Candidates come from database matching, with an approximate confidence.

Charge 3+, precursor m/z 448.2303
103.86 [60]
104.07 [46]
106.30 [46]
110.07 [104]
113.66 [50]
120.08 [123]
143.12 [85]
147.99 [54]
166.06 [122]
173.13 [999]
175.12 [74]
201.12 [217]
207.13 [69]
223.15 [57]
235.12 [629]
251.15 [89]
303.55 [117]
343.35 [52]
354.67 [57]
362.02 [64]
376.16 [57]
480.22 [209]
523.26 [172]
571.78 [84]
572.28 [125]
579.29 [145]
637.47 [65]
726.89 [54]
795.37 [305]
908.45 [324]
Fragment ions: immonium H at 110.07, a2 at 173.13, y1 at 175.12, b2 at 201.12, int PH-28 at 207.13, int HI-28 at 223.15, int PH at 235.12, int HI at 251.15, y2-17 at 376.16, y3 at 480.22, y8^2 at 523.26, y9^2 at 571.78, y4 at 579.29, y6 at 795.37, y7 at 908.45
What it could be:
#1 SLPHITDVSW[Dioxidation]R (90%)
Formula: C59H91N17O19 | Calculated mass: 1341.6677 Da | Backbone bonds with an ion: 7 of 10 | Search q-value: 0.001 | Protein match: COMM domain-containing protein 3 (COMMD3, Q3SZ76) | Residues: 121-131 | Species: Bos taurus

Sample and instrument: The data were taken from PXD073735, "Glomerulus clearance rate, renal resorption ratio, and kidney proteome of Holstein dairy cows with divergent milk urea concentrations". Material from Bos taurus was analysed. Experimental condition: strain: German Holstein; material: kidney cortex and medulla; medium: total mixed ration, 15% crude protein. Enzymatic digestion was performed using trypsin. For these measurements the instrument was Q Exactive HF.